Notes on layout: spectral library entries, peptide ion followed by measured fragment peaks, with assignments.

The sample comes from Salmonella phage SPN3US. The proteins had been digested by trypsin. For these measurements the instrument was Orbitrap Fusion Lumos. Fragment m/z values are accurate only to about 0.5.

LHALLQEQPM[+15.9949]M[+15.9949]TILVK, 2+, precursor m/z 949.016
(110.1, 46) <imm. H>|(129.2, 24) <y1-H2O>|(147.1, 23) <y1>|(166.1, 13)|(171.1, 15)|(175.2, 29)|(201.1, 27)|(209.1, 15)|(217.3, 13)|(223.1, 14) <a2>|
(229.1, 23)|(234.1, 18)|(242.1, 13)|(245.2, 21)|(246.2, 17) <y2>|(251.2, 75) <b2>|(254.2, 13)|(267.1, 12)|(272.2, 14)|(315.2, 13)|
(322.2, 88) <b3>|(328.1, 12)|(359.2, 21) <y3>|(376.2, 22)|(377.2, 48)|(391.3, 24)|(392.3, 20)|(398.2, 17)|(435.3, 41) <b4>|(447.3, 14)|
(475.2, 13)|(548.3, 30) <b5>|(573.2, 17)|(589.2, 28)|(590.3, 21)|(676.3, 44) <b6>|(677.4, 23) <b6 isotope>|(701.8, 29)|(709.1, 15)|(713.4, 14)|
(747.3, 25)|(748.3, 25)|(775.4, 16)|(776.4, 16)|(777.4, 22) <a7>|(819.3, 16)|(820.4, 21)|(836.5, 13)|(860.3, 27)|(861.3, 22)|
(873.6, 12)|(881.6, 15)|(891.4, 14)|(900.5, 25)|(917.0, 100)|(933.6, 26) <b8>|(939.6, 12)|(940.3, 15)|(959.4, 25)|(960.5, 31)|
(964.4, 22) <y8>|(1059.6, 14)|(1173.5, 13)|(1174.5, 17)
Confidence in the match: high

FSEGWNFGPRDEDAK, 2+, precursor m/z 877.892
(110.1, 23)|(120.1, 56)|(129.1, 50) <y1-H2O>|(130.1, 32)|(136.0, 39)|(147.1, 54) <y1>|(159.0, 36) <imm. W>|(175.1, 15)|(187.2, 16)|(207.1, 36) <a2>|
(217.2, 31)|(218.2, 100) <y2>|(235.1, 28) <b2>|(244.1, 17)|(249.1, 59)|(272.2, 17)|(274.1, 17)|(277.1, 31)|(293.1, 12)|(301.1, 15)|
(319.2, 15)|(333.2, 19) <y3>|(346.2, 17) <b3-H2O>|(348.2, 12)|(364.2, 21) <b3>|(399.2, 11)|(414.3, 11)|(415.3, 11)|(421.1, 31) <b4>|(432.2, 18)|
(442.2, 12)|(443.2, 13)|(444.2, 10)|(447.2, 12)|(462.2, 20) <y4>|(490.3, 12)|(508.2, 39)|(512.2, 11)|(579.2, 23) <a5>|(668.1, 11)|
(670.2, 20)|(693.3, 11) <a6>|(694.2, 68)|(696.3, 24) <y12++>|(760.7, 18)|(793.2, 51)|(804.4, 21) <y14++>|(830.3, 24) <y7>|(845.6, 18)|(846.8, 16)|
(855.7, 18)|(859.5, 11)|(860.4, 17)|(869.1, 51) <prec-H2O++>|(887.4, 56) <y8>|(892.3, 14)|(931.3, 15)|(949.3, 57)|(1020.5, 14)|(1034.4, 30) <y9>|
(1062.4, 17)|(1148.4, 40) <y10>|(1163.4, 14)|(1537.5, 11) <b13>
Confidence in the match: high